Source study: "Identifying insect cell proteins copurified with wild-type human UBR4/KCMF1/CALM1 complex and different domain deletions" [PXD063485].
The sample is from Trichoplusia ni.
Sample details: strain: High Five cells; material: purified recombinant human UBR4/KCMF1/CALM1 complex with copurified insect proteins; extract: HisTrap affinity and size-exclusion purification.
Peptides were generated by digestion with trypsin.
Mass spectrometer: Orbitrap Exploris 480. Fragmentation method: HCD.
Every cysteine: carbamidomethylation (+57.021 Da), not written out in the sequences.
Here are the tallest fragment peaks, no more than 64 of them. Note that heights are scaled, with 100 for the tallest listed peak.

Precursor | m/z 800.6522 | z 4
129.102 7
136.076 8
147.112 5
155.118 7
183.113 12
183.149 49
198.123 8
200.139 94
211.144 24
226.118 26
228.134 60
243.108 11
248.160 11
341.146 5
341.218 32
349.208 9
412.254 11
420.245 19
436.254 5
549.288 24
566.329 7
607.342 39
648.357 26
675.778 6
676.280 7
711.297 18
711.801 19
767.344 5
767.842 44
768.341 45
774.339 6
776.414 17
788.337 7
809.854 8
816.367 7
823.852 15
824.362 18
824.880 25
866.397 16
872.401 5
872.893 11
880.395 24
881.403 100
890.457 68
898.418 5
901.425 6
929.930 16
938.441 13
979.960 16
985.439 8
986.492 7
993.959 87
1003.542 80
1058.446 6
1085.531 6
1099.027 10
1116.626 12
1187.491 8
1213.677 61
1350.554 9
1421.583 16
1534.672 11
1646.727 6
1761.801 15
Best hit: NLLAYECHFDRGGIDPQPIINQVEATTK
Confidence: 99%
Alternative assignments: none
PTMs: only the fixed ones; Mass error: +0.9 ppm; Protein match: Trithorax group protein osa (LOC113499557, A0A7E5W5B5); Observed mass: 3198.580 Da; Residues the ladder does not order: N1-L2, Y5-G13, I14-D15
Annotation: b15++ at 881.403 | a2 at 200.139 | b17++ at 993.959 | y9 at 1003.542 | y8 at 890.457 | y11 at 1213.677 | b2 at 228.134 | internal PI-CO at 183.149 | y11++ at 607.342 | b3 at 341.218 | y6 at 648.357 | internal PQ at 226.118 | internal PI at 211.144 | y5 at 549.288 | y4 at 420.245 | y7 at 776.414 | b16++ at 929.930 | b15 at 1761.801 | y10 at 1116.626 | y2 at 248.160 | internal NQ at 243.108 | b4 at 412.254 | b15-NH3++ at 872.893 | b19++ at 1099.027 | y3 at 349.208 | internal PQ-CO at 198.123 | b17-NH3++ at 985.439 | Y immonium at 136.076 | y1-H2O at 129.102 | internal PIINQ at 566.329 | b15-H2O++ at 872.401 | internal PQPI at 436.254 | internal DPQ at 341.146 | y1 at 147.112 | b13++ at 767.344